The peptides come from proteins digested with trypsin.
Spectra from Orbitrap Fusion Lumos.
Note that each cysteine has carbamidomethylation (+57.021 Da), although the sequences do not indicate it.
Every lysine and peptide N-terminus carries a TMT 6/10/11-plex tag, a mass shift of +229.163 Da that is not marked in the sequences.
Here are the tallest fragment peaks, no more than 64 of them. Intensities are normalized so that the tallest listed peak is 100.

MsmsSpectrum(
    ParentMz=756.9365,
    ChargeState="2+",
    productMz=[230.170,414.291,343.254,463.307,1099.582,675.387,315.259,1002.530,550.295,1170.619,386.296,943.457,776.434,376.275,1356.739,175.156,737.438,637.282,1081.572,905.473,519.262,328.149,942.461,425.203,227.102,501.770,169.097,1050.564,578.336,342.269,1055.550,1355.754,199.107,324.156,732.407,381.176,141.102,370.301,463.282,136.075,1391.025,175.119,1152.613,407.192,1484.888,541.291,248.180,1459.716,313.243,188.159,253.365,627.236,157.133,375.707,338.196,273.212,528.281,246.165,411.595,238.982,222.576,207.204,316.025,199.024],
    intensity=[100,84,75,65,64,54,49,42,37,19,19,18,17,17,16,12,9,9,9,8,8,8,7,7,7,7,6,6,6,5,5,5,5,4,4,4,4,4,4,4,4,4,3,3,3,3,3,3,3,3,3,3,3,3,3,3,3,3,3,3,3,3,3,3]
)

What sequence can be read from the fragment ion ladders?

The neutral mass of the precursor (m/z 756.9365, 2+) is 1511.858 Da.

y ions in order from the C-terminus, measured from water plus a proton (19.018):
y1 376.275: +357.257 = K(+229.16)
y2 463.307: +87.032 = S
y3 578.336: +115.029 = D
y4 675.387: +97.051 = P
y5 776.434: +101.047 = T
y6 905.473: +129.039 = E
y7 1002.530: +97.057 = P
y8 1099.582: +97.052 = P
y9 1170.619: +71.037 = A
Last y -> MH+ (whole peptide): 342.25 = L/I with the terminal +229.16

b ladder as read from the N-terminus, with a proton (1.007) as the base:
b1 343.254: +342.247 = L/I with the terminal +229.16
b2 414.291: +71.037 = A
b 737.438: +323.147 = possibly H + W
b 1050.564: +313.126 = an unresolved gap
Last b ion to whole peptide (MH+, less water): 444.29 = possibly K(+229.16) + S

The peptide IAPPETPDSK is the match, with a theoretical mass of 1511.860 Da. The masses do not tell L from I, so that choice is not read from the ladders.

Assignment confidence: 0.99
Assignments:
- int(AP-CO), 141.102
- int(AP), 169.097
- int(TP), 199.107
- int(PE), 227.102
- whole tag, 230.170
- a1, 315.259
- int(PPE), 324.156
- int(PET), 328.149
- b1, 343.254
- y1, 376.275
- a2, 386.296
- b2, 414.291
- int(PPET), 425.203
- y2, 463.307
- y7(2+), 501.770
- y8-H2O(2+), 541.291
- y8(2+), 550.295
- y3, 578.336
- int(PPETPD), 637.282
- y4, 675.387
- b5, 737.438
- y5, 776.434
- y6, 905.473
- y7, 1002.530
- b8, 1050.564
- y8-H2O, 1081.572
- y8, 1099.582
- y9-H2O, 1152.613
- y9, 1170.619